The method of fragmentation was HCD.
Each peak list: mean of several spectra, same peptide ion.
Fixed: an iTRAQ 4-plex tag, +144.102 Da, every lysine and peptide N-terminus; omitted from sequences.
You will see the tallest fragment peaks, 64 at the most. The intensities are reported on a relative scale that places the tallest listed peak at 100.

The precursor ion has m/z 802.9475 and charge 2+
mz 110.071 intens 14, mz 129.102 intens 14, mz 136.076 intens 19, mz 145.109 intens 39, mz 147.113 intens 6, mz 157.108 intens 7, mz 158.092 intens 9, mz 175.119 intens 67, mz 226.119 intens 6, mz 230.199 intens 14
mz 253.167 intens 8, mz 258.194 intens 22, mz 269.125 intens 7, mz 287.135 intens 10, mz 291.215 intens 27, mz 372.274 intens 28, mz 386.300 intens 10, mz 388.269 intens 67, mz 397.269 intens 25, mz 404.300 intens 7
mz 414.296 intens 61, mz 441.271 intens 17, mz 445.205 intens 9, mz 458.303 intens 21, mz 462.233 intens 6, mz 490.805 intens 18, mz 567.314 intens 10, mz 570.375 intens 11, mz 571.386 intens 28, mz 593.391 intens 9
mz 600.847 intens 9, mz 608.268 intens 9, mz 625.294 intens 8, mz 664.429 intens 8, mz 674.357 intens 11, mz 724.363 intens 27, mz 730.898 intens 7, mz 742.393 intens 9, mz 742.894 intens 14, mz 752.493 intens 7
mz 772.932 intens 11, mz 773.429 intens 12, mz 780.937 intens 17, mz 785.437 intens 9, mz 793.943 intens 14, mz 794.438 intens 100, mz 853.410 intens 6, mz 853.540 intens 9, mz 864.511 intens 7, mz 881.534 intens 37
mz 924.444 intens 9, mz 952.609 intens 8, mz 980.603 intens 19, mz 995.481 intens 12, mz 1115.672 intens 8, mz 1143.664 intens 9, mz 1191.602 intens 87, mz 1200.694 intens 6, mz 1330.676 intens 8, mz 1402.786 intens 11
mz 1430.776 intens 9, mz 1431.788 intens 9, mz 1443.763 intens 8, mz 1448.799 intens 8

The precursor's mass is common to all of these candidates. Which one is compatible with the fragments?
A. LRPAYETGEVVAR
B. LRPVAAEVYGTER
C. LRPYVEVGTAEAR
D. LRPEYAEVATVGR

It's B: LRPVAAEVYGTER. b and y ions with a match: 6 for A, 20 for B, 6 for C and 6 for D.

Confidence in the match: 0.99
Fragment ions: {"794.438": "precursor-17^2", "1191.602": "y_11", "175.119": "y_1", "414.296": "b_2", "145.109": "whole tag", "881.534": "b_7", "724.363": "y_6", "397.269": "b_2-17", "258.194": "b_1", "980.603": "b_8", "136.076": "Y immonium", "490.805": "b_8^2", "441.271": "b_7^2", "793.943": "precursor-18^2", "230.199": "a_1", "995.481": "y_9", "1402.786": "a_12", "674.357": "y_12^2", "386.300": "a_2", "567.314": "int. PVAAEV", "287.135": "y_2-17", "924.444": "y_8", "593.391": "b_4-17", "853.540": "a_7", "1431.788": "b_12 M+1", "1430.776": "b_12", "608.268": "y_5-17", "1143.664": "b_9", "445.205": "y_4-17", "158.092": "y_1-17", "600.847": "b_10^2", "1115.672": "a_9", "625.294": "y_5", "664.429": "b_5-17", "952.609": "a_8", "1330.676": "y_12-17", "864.511": "b_7-17", "157.108": "y_1-18", "752.493": "b_6", "462.233": "y_4", "1200.694": "b_10", "853.410": "y_7"}